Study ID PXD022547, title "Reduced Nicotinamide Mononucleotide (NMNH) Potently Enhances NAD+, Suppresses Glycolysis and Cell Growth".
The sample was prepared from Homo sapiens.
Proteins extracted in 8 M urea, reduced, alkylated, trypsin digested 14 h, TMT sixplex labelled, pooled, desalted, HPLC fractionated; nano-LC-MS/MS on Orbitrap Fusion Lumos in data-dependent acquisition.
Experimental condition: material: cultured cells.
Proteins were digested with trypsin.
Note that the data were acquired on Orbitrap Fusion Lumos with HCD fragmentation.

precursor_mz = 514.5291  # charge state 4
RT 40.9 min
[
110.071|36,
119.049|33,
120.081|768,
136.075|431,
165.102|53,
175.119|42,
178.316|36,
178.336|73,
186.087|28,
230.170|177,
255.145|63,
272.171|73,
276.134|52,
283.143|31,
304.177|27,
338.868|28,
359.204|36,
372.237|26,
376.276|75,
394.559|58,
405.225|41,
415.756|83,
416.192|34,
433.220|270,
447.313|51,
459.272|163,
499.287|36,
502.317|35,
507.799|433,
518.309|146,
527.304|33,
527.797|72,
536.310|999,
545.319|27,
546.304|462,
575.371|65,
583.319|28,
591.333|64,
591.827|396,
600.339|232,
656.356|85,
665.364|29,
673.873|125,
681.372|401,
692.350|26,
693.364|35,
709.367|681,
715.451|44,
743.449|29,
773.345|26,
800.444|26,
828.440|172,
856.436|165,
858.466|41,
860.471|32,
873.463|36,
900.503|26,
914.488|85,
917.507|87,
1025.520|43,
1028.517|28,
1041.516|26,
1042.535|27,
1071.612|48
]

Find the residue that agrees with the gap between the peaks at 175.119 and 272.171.
Gap: 97.052 | Match: proline (P) | Residue mass: 97.053

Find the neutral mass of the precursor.
Applying (m/z − 1.00728) × 4 yields 2054.087 Da.

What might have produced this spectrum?
RFELYFQGPSSNK[TMT6plex]PR 0.99

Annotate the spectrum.
120.081 imm. F; 136.075 imm. Y; 175.119 y1; 186.087 int. QG; 230.170 whole tag; 255.145 y2-NH3; 272.171 y2; 276.134 int. FQ; 304.177 b2; 338.868 y7(3+); 372.237 y4(2+); 405.225 a3; 415.756 y5(2+); 416.192 b3-NH3; 433.220 b3; 459.272 y6(2+); 499.287 y7-NH3(2+); 507.799 y7(2+); 518.309 a4; 527.304 y8-H2O(2+); 527.797 y8-NH3(2+); 536.310 y8(2+); 546.304 b4; 591.333 y9-H2O(2+); 591.827 y9-NH3(2+); 600.339 y9(2+); 665.364 y10-NH3(2+); 673.873 y10(2+); 681.372 a5; 709.367 b5; 828.440 a6; 856.436 b6; 900.503 y6-NH3; 1041.516 b8; 1071.612 y8

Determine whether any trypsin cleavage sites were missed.
Uncut after R1; total 1.

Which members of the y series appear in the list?
y1, y2, y4, y5, y6, y7, y8, y9 and y10.